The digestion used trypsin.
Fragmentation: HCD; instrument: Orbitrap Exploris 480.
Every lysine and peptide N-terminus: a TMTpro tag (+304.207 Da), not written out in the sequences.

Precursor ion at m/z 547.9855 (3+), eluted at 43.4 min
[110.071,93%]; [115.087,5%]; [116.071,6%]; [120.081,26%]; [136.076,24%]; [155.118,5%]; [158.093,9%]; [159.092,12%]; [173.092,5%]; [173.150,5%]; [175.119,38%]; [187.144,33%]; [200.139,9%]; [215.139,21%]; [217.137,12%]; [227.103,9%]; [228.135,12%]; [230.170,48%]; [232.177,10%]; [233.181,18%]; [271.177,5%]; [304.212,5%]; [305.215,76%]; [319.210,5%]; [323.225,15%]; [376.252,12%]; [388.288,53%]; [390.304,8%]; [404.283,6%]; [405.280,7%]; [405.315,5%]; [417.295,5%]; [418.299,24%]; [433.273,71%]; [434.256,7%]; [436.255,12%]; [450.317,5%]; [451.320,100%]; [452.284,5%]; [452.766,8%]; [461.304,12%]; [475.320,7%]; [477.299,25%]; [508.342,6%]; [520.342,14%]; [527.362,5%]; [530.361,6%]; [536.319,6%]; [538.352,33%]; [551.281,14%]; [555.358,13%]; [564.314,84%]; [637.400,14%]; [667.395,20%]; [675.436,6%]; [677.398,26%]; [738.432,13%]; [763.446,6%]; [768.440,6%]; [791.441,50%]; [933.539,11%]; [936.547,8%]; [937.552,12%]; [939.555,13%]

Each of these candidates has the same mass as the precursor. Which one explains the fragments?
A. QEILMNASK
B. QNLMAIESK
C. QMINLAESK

C (QMINLAESK).

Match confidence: 99%
Annotated peaks: 451.320 = y_1, 538.352 = y_2, 667.395 = y_3, 738.432 = y_4, 433.273 = b_1, 564.314 = b_2, 677.398 = b_3, 791.441 = b_4, 520.342 = y_2-H2O, 405.280 = a_1, 536.319 = a_2, 763.446 = a_4, 305.215 = intact tag